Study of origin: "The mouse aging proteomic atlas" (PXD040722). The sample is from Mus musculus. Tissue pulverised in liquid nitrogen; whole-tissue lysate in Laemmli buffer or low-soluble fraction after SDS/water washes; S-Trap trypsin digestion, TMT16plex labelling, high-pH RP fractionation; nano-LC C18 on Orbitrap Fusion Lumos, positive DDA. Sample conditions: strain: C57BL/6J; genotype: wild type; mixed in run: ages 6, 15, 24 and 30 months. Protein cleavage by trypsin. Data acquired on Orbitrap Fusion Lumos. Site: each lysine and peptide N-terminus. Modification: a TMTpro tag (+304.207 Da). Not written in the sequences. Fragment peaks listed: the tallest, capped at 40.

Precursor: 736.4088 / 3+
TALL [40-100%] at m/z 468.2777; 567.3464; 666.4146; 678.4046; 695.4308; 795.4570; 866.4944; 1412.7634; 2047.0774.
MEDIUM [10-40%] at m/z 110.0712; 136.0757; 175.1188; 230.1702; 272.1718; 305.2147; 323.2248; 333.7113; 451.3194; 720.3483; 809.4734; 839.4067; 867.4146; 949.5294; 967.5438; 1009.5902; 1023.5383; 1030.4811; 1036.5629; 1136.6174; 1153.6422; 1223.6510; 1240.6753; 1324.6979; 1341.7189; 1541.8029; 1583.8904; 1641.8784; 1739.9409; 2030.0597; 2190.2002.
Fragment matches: {"175.1188": "y1+ +R", "272.1718": "y2+ +P", "695.4308": "y6+", "809.4734": "y7+ +N", "1009.5902": "y9+ +SL", "1153.6422": "y11+ +GS", "1240.6753": "y12+ +S", "1341.7189": "y13+ +T", "1412.7634": "y14+ +A", "1541.8029": "y15+ +E", "1739.9409": "y17+ +VV", "468.2777": "b1+ +Y", "567.3464": "b2+ +V", "666.4146": "b3+ +V", "795.4570": "b4+ +E", "866.4944": "b5+ +A", "967.5438": "b6+ +T", "678.4046": "y6-NH3+", "1136.6174": "y11-NH3+", "1223.6510": "y12-NH3+", "1324.6979": "y13-NH3+", "949.5294": "b6-H2O+", "1036.5629": "b7-H2O+", "136.0757": "immonium Y", "305.2147": "whole tag"}
Assignment: YVVEATSGSSLNPGLRPR (prob. 0.99)
Molecular formula: C90[13C]7H160N26[15N]2O30; Error: +0.7 ppm; Intensity explained: 69%; Bond coverage: 12 of 17; From protein: Synaptopodin 2-like protein (Synpo2l, Q8BWB1); Species: Mus musculus; Order not shown by the fragments: G8-S9, S10-L11, P13-R16